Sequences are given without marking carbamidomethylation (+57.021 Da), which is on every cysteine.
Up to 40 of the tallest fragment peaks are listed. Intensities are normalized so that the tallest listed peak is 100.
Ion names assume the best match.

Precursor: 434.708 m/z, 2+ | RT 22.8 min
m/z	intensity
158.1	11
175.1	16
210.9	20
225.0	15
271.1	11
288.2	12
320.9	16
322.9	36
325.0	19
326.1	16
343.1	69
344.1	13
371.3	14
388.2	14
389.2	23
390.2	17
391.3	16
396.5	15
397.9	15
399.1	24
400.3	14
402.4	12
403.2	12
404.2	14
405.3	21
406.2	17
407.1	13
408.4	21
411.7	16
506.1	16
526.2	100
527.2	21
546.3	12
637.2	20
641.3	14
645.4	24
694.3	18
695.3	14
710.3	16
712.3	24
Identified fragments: 175.1 y1 +R | 526.2 y4 +YMG | 641.3 y5 +D | 712.3 y6 +A | 343.1 b3 +RAD | 637.2 b5 +YM | 694.3 b6 +G | 158.1 y1-NH3 | 527.2 y4 M+1
First choice: RADYMGR
Est. probability: 0.99
Theoretical neutral mass: 867.4021 Da
Share of listed intensity explained: 36%
Bonds covered: 5 of 6
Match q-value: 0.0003
Protein match: RNA-binding protein (TCDM_03380, V5BNY3)
Residues: 156-162

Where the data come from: Organism: Trypanosoma cruzi Dm28c. The study looks for protein interactors of the mRNA export factors TcSub2 and TceIF4AIII in Trypanosoma cruzi, to find new parts of the trypanosome mRNA maturation and export machinery. Each bait purification is paired with a wild-type control purification. Sample conditions: strain: Dm28c; genotype: wild type. Digestion was done with trypsin. Instrument of acquisition: LTQ Orbitrap XL ETD. Fragment tolerance: 0.5 m/z.